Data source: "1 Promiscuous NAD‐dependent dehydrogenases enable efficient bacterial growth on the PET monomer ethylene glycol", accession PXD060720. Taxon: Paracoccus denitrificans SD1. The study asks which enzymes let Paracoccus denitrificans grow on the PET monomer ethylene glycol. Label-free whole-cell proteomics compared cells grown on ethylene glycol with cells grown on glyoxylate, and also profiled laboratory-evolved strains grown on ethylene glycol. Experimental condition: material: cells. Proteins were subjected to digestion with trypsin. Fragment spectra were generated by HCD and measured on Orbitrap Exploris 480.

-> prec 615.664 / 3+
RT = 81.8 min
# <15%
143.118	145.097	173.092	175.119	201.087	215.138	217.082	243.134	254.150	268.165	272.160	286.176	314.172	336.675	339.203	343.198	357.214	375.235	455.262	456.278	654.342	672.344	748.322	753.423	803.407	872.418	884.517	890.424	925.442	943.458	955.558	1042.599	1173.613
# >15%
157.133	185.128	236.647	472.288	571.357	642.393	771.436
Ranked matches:
  ALTAVSEMSAIEAVPSIR	99%
Modifications: none | Molecular formula: C79H137N21O27S | Calculated monoisotopic mass: 1843.9713 Da | Matched intensity: 94% | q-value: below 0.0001 | From protein: Ribonucleoside-diphosphate reductase (Pden_4377, A1BA97) | Protein positions: 437-454 | Measured neutral mass: 1843.970 Da | Order taken from the database: A1-L2, S6-E7, S16-I17
Assignments: 472.29 y4, 771.44 y7, 642.39 y6, 157.13 a2, 571.36 y5, 236.65 y4^2, 185.13 b2, 884.52 y8, 175.12 y1, 339.20 b4-18, 286.18 b3, 943.46 b10-18, 268.17 b3-18, 455.26 y4-17, 1042.60 y10, 357.21 b4, 173.09 TA internal, 314.17 AIE internal, 243.13 IE internal, 955.56 y9, 654.34 b7-18, 803.41 b8, 872.42 b9-18, 456.28 b5, 890.42 b9, 215.14 LT internal, 217.08 SE internal, 375.24 y3, 753.42 y7-18, 1173.61 y11, 201.09 EA internal, 145.10 TA-28 internal, 272.16 TAV internal, 254.15 TAV-18 internal